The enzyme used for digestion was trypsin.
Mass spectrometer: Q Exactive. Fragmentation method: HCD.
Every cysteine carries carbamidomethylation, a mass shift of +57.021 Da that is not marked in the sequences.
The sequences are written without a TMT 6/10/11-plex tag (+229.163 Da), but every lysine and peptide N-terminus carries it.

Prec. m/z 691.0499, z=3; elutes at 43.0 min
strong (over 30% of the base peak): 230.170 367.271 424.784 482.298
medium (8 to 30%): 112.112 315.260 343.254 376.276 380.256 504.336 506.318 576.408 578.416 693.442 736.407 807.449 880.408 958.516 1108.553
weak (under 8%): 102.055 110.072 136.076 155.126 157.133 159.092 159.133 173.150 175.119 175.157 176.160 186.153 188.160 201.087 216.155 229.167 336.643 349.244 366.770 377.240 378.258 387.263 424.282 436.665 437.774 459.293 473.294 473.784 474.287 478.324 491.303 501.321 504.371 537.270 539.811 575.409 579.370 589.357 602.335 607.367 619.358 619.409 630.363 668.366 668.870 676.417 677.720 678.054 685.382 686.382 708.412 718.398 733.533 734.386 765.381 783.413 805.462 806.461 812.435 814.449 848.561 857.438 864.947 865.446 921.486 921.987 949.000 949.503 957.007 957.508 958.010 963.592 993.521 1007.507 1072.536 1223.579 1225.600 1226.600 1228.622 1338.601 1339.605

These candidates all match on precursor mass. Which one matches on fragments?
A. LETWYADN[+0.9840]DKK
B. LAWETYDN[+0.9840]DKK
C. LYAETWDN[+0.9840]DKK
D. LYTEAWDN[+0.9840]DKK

Answer: D

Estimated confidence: almost certain, 99%
Peak labels: 376.28 y1 | 733.53 y2 | 367.27 y2(2+) | 848.56 y3 | 424.78 y3(2+) | 963.59 y4 | 482.30 y4(2+) | 539.81 y5(2+) | 668.37 y7(2+) | 783.41 y9(2+) | 864.95 y10(2+) | 343.25 b1 | 506.32 b2 | 607.37 b3 | 736.41 b4 | 807.45 b5 | 993.52 b6 | 1108.55 b7 | 1223.58 b8 | 1338.60 b9 | 473.29 y4-H2O(2+) | 473.78 y4-NH3(2+) | 589.36 b3-H2O | 718.40 b4-H2O | 315.26 a1 | 478.32 a2 | 579.37 a3 | 708.41 a4 | 201.09 int. EA | 102.06 imm E | 136.08 imm Y | 159.09 imm W | 230.17 tag ion | 668.87 y7(2+) M+1 | 865.45 y10(2+) M+1 | 1339.61 b9 M+1